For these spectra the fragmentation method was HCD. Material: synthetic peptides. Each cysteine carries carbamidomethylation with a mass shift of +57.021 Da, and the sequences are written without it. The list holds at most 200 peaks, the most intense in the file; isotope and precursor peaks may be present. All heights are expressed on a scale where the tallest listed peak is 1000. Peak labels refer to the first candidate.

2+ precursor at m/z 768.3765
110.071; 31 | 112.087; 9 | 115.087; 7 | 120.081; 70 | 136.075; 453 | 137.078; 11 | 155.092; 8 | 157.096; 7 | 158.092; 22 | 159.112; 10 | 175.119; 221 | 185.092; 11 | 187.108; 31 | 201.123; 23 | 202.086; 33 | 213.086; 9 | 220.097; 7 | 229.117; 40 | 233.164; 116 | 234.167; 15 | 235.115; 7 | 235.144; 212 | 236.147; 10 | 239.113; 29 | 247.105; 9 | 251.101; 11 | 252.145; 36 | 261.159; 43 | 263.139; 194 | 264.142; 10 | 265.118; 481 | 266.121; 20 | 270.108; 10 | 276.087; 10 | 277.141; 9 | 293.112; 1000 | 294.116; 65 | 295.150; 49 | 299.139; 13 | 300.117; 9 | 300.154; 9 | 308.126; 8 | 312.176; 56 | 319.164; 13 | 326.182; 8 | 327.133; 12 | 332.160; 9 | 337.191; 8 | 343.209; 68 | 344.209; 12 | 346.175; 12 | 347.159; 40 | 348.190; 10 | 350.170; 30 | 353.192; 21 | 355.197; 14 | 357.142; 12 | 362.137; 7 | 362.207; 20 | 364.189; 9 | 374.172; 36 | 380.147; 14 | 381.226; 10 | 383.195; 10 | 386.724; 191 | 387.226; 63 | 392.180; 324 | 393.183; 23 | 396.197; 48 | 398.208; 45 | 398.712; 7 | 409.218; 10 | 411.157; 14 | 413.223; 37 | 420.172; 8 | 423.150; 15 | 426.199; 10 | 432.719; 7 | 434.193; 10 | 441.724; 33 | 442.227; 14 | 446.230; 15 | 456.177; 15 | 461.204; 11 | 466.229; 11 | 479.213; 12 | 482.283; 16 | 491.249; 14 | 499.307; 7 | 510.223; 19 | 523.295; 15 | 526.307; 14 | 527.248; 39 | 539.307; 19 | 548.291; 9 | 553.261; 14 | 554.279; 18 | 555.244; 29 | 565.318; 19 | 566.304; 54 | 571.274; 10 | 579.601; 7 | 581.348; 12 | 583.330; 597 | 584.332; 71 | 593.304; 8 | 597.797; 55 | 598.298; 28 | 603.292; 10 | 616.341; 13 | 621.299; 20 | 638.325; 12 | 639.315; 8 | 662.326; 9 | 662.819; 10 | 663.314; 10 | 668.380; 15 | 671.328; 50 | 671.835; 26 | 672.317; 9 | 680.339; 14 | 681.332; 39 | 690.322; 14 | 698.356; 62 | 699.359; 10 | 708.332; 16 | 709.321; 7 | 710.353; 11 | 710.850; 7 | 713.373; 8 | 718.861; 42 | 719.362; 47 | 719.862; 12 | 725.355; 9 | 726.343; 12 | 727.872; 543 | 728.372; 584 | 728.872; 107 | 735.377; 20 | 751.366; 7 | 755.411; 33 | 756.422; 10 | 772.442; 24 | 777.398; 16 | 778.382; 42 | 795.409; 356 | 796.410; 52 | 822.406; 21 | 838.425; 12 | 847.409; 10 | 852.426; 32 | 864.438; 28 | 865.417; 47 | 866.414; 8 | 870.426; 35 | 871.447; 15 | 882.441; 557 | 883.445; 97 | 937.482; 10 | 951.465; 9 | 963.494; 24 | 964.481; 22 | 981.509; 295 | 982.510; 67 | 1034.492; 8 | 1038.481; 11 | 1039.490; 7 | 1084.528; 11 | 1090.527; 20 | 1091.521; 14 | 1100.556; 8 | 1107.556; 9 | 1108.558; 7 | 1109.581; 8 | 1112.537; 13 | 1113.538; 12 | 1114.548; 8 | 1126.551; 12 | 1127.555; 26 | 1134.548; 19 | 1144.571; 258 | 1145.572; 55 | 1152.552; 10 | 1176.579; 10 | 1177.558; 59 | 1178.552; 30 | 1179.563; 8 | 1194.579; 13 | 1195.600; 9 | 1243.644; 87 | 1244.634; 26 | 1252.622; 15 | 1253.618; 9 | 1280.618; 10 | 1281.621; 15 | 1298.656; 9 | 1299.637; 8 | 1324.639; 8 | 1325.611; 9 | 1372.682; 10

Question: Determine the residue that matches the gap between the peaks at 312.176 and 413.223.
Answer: Peak-to-peak difference 101.047; matches threonine (T), residue mass 101.048.

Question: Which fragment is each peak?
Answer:
ion	m/z
y1	175.119
y2	312.176
y3	413.223
y4	526.307
y5	583.330
y6	698.356
y7	795.409
y7++	398.208
y8	882.441
y8++	441.724
y9	981.509
y10	1144.571
y11	1243.644
y12	1372.682
b2	293.112
b3	392.180
b4	555.244
y1-NH3	158.092
y2-NH3	295.150
y3-NH3	396.197
y5-H2O	565.318
y5-NH3	566.304
y6-H2O	680.339
y7-H2O	777.398
y7-NH3	778.382
y8-H2O	864.438
y8-NH3	865.417
y8-H2O++	432.719
y9-H2O	963.494
y9-NH3	964.481
y10-NH3	1127.555
b3-H2O	374.172
b12-H2O++	672.317
a2	265.118
a3	364.189
a4	527.248
internal-SP-CO	157.096
internal-VS-CO	159.112
internal-SP	185.092
internal-VS	187.108
internal-EV-CO	201.123
internal-PD	213.086
internal-EV	229.117
internal-VY-CO	235.144
internal-TH	239.113
internal-VY	263.139
internal-PDG	270.108
internal-SPD	300.117
internal-YVS-H2O	332.160
internal-YVS	350.170
internal-SPDG	357.142
internal-VYV	362.207
internal-GLTH	409.218
internal-EVYV	491.249
internal-PDGLTH	621.299
Imm-H	110.071
Imm-R-NH3	112.087
Imm-Y	136.075
Imm-Y M+1	137.078
internal-VY-CO M+1	236.147
internal-VY M+1	264.142
a2 M+1	266.121
b2 M+1	294.116
b3 M+1	393.183
y7++ M+1	398.712
y8++ M+1	442.227
y5 M+1	584.332
y6 M+1	699.359
y7 M+1	796.410
y8-NH3 M+1	866.414
y8 M+1	883.445
y9 M+1	982.510
y10 M+1	1145.572

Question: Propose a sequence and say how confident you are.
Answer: YEVYVSPDGLTHR 99%

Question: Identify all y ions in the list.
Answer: y1, y2, y3, y4, y5, y6, y7, y8, y9, y10, y11 and y12.

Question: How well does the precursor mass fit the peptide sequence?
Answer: A theoretical m/z of 768.3781 puts the error at -2.1 ppm.